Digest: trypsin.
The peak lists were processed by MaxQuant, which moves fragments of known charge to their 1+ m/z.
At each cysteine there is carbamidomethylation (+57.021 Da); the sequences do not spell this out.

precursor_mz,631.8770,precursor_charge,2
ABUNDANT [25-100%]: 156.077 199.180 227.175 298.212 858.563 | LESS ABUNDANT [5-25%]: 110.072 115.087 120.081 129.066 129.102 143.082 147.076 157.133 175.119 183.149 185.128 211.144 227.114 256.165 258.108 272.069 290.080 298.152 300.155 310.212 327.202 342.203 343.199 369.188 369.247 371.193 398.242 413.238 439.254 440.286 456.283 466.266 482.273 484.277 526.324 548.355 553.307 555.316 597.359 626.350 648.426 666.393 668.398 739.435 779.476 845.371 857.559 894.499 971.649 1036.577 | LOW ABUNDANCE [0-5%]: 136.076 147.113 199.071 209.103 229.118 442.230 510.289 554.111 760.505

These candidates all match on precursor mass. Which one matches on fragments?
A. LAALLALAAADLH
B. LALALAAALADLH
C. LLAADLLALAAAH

Option C.

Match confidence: confident
Peak identities:
* 156.077 = y1+
* 227.114 = y2+
* 298.152 = y3+
* 369.188 = y4+
* 482.273 = y5+
* 553.307 = y6+
* 666.393 = y7+
* 779.476 = y8+
* 894.499 = y9+
* 1036.577 = y11+
* 227.175 = b2+
* 298.212 = b3+
* 369.247 = b4+
* 484.277 = b5+
* 597.359 = b6+
* 209.103 = y2-H2O+
* 466.266 = b5-H2O+
* 199.180 = a2+
* 456.283 = a5+
* 115.087 = int(AA-CO)
* 143.082 = int(AA)
* 157.133 = int(LA-CO)
* 185.128 = int(LA)
* 229.118 = int(DL)
* 256.165 = int(LAA)
* 258.108 = int(AAD)
* 300.155 = int(ADL)
* 327.202 = int(ALAA)
* 342.203 = int(DLL)
* 371.193 = int(LAAD)
* 413.238 = int(ADLL)
* 110.072 = immonium H